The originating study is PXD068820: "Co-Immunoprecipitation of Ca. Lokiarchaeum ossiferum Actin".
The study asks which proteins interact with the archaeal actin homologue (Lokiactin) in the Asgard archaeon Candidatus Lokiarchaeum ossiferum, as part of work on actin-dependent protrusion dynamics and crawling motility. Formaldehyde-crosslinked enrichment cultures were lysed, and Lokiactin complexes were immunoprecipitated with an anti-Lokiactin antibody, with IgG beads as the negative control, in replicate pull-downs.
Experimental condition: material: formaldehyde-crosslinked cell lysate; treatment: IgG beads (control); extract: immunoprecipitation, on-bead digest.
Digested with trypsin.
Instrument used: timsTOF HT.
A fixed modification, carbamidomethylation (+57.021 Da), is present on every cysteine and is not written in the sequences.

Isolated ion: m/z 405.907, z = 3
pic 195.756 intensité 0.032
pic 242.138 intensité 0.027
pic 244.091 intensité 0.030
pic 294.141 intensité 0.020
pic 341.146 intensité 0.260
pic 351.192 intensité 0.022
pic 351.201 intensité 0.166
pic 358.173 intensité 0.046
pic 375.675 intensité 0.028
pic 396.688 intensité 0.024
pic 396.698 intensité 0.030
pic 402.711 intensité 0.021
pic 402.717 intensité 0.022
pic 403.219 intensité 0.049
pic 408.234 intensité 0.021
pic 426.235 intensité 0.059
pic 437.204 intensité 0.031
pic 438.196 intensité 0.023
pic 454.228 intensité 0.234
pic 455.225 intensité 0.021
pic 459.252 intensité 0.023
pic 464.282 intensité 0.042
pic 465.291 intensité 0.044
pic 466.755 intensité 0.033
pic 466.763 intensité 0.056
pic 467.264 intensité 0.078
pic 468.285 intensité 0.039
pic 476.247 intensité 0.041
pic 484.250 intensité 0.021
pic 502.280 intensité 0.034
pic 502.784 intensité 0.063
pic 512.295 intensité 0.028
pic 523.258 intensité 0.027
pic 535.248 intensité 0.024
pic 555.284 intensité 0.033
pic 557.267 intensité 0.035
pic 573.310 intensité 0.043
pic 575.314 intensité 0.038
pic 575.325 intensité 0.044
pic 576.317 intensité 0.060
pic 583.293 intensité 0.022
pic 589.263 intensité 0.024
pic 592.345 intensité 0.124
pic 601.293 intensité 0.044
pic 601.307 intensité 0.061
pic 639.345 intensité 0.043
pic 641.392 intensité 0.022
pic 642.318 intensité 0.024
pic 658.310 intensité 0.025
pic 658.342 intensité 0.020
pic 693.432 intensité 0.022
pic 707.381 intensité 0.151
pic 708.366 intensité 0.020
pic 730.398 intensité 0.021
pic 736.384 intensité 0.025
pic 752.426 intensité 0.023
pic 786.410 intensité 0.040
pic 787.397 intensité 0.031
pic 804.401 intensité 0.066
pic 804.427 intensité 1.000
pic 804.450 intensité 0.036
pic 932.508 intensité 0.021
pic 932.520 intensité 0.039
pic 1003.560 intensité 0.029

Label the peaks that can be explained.
- y_3, 351.201
- y_4, 464.282
- y_5, 592.345
- y_6, 707.381
- y_7, 804.427
- y_7^2, 402.717
- y_8, 932.520
- y_8^2, 466.763
- y_9, 1003.560
- y_9^2, 502.280
- b_7, 752.426
- y_5-NH3, 575.314
- y_7-H2O, 786.410
- y_7-NH3, 787.397
- int(DQ), 244.091
- int(PDQ), 341.146
- int(PDQL), 454.228

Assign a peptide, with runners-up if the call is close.
  LVAKPDQLFGK [99%]

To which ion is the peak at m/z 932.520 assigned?
Identity of m/z 932.520: y_8 - the last 8 residues (KPDQLFGK), charge 1+.

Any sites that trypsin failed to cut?
Zero missed sites.

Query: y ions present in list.
y3, y4, y5, y6, y7, y8 and y9.

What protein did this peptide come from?
ATP citrate synthase (NEF87_000073, A0ABY6HKG4), residues 56 to 66.